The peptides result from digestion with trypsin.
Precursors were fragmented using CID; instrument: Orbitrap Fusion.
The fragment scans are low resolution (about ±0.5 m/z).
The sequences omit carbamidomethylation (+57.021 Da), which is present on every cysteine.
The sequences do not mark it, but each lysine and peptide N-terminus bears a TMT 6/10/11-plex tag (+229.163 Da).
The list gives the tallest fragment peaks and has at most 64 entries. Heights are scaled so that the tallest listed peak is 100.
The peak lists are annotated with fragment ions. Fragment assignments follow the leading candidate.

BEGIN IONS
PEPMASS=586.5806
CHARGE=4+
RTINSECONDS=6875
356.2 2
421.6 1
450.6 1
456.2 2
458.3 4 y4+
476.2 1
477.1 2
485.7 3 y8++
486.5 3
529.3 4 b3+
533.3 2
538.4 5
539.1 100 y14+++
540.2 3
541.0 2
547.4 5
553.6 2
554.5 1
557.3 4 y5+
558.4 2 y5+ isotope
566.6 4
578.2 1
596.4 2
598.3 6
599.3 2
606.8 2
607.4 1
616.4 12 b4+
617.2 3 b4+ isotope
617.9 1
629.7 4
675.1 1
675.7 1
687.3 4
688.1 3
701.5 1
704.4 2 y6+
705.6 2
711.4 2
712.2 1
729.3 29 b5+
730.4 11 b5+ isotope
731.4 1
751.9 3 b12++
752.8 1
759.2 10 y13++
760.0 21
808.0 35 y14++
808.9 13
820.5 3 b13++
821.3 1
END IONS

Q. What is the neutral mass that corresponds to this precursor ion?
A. 2342.293 Da [(m/z − 1.00728) × 4].

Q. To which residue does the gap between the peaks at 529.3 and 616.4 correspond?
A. Here the gap is 87.1, a match for serine (S) with its residue mass of 87.0.

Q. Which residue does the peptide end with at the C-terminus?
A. R, that is, arginine.

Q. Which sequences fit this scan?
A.
1) IGESLPPAHLEEHFVGLLR - near certain

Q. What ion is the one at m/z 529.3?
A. The annotation at m/z 529.3 is b3+, which stands for the first 3 residues (IGE), charge 1+.